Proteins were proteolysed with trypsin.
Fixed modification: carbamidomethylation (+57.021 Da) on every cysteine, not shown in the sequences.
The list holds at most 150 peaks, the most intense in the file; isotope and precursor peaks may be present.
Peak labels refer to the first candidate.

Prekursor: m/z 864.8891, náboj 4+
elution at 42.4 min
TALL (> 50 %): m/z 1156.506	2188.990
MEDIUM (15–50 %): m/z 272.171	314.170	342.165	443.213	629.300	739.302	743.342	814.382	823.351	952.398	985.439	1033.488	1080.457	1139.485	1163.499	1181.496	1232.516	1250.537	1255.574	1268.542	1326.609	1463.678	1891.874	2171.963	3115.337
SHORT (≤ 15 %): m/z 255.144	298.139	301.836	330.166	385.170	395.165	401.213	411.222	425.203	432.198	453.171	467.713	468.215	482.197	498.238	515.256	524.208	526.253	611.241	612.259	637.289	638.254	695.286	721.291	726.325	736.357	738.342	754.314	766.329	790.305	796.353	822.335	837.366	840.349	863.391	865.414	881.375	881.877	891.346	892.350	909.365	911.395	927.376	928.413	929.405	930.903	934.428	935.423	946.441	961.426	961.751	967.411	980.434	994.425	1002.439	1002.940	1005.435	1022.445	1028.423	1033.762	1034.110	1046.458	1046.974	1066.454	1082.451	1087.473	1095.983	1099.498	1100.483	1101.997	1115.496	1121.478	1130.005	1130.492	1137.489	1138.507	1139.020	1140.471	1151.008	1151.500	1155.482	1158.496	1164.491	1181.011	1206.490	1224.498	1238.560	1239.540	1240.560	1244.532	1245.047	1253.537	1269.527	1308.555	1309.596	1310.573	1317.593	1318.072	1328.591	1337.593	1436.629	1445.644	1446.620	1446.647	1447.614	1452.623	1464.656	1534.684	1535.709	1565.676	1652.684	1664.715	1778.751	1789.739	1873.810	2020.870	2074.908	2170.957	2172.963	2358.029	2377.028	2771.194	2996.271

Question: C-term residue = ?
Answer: Arginine, written R.

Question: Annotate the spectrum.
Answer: y2 at 272.17 | y3 at 401.21 | y4 at 515.26 | y5 at 629.30 | y6 at 743.34 | y7 at 814.38 | y8 at 928.41 | y9 at 985.44 | y10 at 1099.50 | y11 at 1156.51 | y12 at 1255.57 | y13 at 1326.61 | y14 at 1463.68 | y15 at 1534.68 | y17 at 1778.75 | y18 at 1891.87 | y18 2+ at 946.44 | y19 at 2020.87 | y20 2+ at 1046.46 | y21 at 2188.99 | y22 2+ at 1138.51 | y23 at 2377.03 | y25 2+ at 1317.59 | y26 at 2771.19 | y28 3+ at 1005.44 | y29 at 3115.34 | b3 at 342.17 | b4 at 443.21 | b7 at 823.35 | b8 at 952.40 | b9 at 1080.46 | b10 at 1181.50 | b11 at 1268.54 | b13 at 1436.63 | b14 at 1565.68 | b21 2+ at 1151.01 | b22 at 2358.03 | y2-NH3 at 255.14 | y4-NH3 at 498.24 | y6-NH3 at 726.33 | y7-H2O at 796.35 | y8-NH3 at 911.40 | y10-NH3 at 1082.45 | y11-NH3 at 1139.49 | y12-NH3 at 1238.56 | y13-NH3 at 1309.60 | y14-H2O at 1445.64 | y14-NH3 at 1446.65 | y17-NH3 2+ at 881.38 | y18-H2O at 1873.81 | y19-NH3 2+ at 1002.44 | y20-NH3 at 2074.91 | y21-H2O at 2170.96 | y21-NH3 at 2171.96 | y22-NH3 2+ at 1130.01 | y24-NH3 2+ at 1244.53 | y28-H2O at 2996.27 | b4-H2O at 425.20 | b10-H2O at 1163.50 | b11-H2O at 1250.54 | a3 at 314.17 | int(PAE) at 298.14 | int(DIT) at 330.17 | int(SPAE) at 385.17 | int(QHE) at 395.17 | int(PAEL) at 411.22 | int(DEAH) at 453.17 | int(TDQH) at 482.20 | int(PAELD) at 526.25 | y17-NH3 2+ M+1 at 881.88 | y19-NH3 2+ M+1 at 1002.94 | b21 2+ M+1 at 1151.50 | y21-NH3 M+1 at 2172.96

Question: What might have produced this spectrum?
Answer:
  [+42.0106]-ADITDQHEQTSPAELDEAHAVGNGNANNNEPR | 0.99

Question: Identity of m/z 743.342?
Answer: m/z: 743.342 | Ion: y6 | Description: the last 6 residues (NNNEPR), charge 1+

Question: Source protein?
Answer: MADS box protein (mcm1, Q0VZ34), residues 2 to 33.

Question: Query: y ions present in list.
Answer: y2, y3, y4, y5, y6, y7, y8, y9, y10, y11, y12, y13, y14, y15, y17, y18, y19, y20, y21, y22, y23, y25, y26, y28 and y29.